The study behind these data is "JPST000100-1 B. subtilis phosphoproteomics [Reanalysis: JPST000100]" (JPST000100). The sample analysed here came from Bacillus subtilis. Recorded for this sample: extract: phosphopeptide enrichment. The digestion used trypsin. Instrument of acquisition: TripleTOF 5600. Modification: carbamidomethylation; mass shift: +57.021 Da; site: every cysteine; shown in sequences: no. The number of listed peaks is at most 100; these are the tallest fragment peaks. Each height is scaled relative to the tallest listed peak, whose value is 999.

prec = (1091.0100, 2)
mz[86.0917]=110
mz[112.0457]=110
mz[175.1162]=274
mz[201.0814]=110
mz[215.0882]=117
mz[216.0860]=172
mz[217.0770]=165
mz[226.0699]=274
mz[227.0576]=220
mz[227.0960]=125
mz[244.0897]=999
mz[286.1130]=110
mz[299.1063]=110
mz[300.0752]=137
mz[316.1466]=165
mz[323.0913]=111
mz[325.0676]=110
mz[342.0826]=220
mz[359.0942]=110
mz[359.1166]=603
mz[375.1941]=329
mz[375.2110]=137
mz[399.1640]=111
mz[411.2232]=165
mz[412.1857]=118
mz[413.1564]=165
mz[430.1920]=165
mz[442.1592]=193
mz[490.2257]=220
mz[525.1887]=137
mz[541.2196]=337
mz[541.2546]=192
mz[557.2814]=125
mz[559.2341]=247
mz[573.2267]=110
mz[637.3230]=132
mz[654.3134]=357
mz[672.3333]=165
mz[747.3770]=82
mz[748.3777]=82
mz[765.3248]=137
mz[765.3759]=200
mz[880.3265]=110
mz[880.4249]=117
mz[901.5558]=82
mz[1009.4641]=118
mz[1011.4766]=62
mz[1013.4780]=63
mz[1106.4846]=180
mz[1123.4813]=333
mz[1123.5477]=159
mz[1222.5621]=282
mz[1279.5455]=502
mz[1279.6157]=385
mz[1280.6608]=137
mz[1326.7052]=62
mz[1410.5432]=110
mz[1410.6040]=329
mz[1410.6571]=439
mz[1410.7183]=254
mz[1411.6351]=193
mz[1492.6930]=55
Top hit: NEDVTIVMGVNEDQFDAER
Match confidence: 99%
Alternatives: none found
Formula: C90H141N25O36S
Theoretical neutral mass: 2179.9692 Da
Mass error: +16.6 ppm
Matched intensity: 40%
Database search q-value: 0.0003
Species: Bacillus subtilis
Fragment assignments: y1+ +R at 175.1162; y3+ +AE at 375.1941; y4+ +D at 490.2257; y9+ at 1123.4813; y11+ +GV at 1279.5455; y12+ +M at 1410.6040; b2+ +NE at 244.0897; b3+ +D at 359.1166; b5+ +VT at 559.2341; b6+ +I at 672.3333; b5-H2O+ at 541.2196; b6-H2O+ at 654.3134; internal DVT at 316.1466